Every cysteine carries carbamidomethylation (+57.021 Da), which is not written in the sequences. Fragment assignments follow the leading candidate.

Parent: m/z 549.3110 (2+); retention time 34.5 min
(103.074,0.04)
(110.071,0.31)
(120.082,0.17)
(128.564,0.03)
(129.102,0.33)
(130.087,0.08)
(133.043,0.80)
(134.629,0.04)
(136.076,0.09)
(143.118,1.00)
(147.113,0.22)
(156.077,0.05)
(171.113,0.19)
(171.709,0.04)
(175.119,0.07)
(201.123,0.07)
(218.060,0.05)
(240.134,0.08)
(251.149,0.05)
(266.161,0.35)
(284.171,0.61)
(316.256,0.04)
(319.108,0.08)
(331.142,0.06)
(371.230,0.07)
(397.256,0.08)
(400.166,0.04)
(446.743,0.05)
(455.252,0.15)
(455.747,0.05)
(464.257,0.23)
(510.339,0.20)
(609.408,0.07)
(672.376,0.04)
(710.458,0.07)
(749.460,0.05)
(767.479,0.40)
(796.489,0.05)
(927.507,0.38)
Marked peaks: 110.071 -> imm(H); 129.102 -> y(1)-H2O; 130.087 -> y(1)-NH3; 133.043 -> imm(C(cam)); 143.118 -> a(2); 147.113 -> y(1); 171.113 -> b(2); 201.123 -> internal TV; 218.060 -> internal CG; 251.149 -> internal IH; 266.161 -> y(2)-H2O; 284.171 -> y(2); 319.108 -> internal CGT; 331.142 -> b(3); 371.230 -> internal GTVL; 397.256 -> y(3); 455.252 -> y(8)-H2O^2; 455.747 -> y(8)-NH3^2; 464.257 -> y(8)^2; 510.339 -> y(4); 609.408 -> y(5); 710.458 -> y(6); 749.460 -> y(7)-H2O; 767.479 -> y(7); 927.507 -> y(8)
Leading candidate: GLCGTVLIHK
How sure: 0.99
Molecular formula: C48H84N14O13S
Theoretical neutral mass: 1096.6063 Da
Share of listed intensity explained: 88%
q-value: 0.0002
Species: Homo sapiens
Order not shown by the fragments: G1-L2

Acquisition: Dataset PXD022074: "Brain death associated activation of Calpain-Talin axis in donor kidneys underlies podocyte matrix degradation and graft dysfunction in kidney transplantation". The sample was obtained from Homo sapiens. Protease for the digest: trypsin. Which instrument? Q Exactive HF.